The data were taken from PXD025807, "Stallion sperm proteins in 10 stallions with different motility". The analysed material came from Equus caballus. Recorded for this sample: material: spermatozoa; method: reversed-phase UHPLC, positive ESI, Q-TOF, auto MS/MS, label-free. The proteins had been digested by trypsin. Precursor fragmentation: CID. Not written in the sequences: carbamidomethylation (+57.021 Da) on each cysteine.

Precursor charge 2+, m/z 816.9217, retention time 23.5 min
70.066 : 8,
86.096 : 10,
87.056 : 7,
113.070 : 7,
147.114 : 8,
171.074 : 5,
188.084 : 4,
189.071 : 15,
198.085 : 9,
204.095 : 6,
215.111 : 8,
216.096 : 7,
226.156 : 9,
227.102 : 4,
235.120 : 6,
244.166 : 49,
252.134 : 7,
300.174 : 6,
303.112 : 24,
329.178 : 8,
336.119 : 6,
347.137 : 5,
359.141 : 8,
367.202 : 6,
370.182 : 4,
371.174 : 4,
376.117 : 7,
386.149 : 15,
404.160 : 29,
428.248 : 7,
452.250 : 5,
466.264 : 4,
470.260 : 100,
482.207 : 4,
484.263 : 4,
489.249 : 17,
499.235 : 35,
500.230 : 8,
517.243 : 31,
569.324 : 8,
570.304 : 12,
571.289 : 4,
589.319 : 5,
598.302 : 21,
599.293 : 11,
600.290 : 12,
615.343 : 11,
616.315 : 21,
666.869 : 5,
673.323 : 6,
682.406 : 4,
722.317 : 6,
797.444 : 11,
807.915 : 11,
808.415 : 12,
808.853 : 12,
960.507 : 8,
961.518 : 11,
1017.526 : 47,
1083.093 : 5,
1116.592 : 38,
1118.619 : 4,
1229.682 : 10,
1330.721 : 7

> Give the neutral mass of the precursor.
A neutral mass of 1631.829 Da follows from (m/z − 1.00728) × 2.

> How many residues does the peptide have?
15 residues.

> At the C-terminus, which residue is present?
The residue is lysine (K).

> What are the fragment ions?
147.114 y1+ +K, 244.166 y2+ +P, 470.260 y4+ +PE, 569.324 y5+ +V, 682.406 y6+ +L, 797.444 y7+ +D, 960.507 y8+ +Y, 1017.526 y9+ +G, 1116.592 y10+ +V, 1229.682 y11+ +L, 615.343 y11++, 1330.721 y12+ +T, 189.071 b2+ +GM, 303.112 b3+ +N, 404.160 b4+ +T, 517.243 b5+ +L, 616.315 b6+ +V, 673.323 b7+ +G, 226.156 y2-H2O+, 452.250 y4-H2O+, 386.149 b4-H2O+, 499.235 b5-H2O+, 598.302 b6-H2O+, 599.293 b6-NH3+, 489.249 a5+, 807.915 precursor-H2O++, 808.415 precursor-NH3++, 198.085 int. NT-H2O, 216.096 int. NT, 227.102 int. PE, 336.119 int. GYD, 347.137 int. MNT, 428.248 int. NTLV, 70.066 imm(P), 86.096 imm(L/I), 87.056 imm(N)

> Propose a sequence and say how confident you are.
GMNTLVGYDLVPEPK - 99%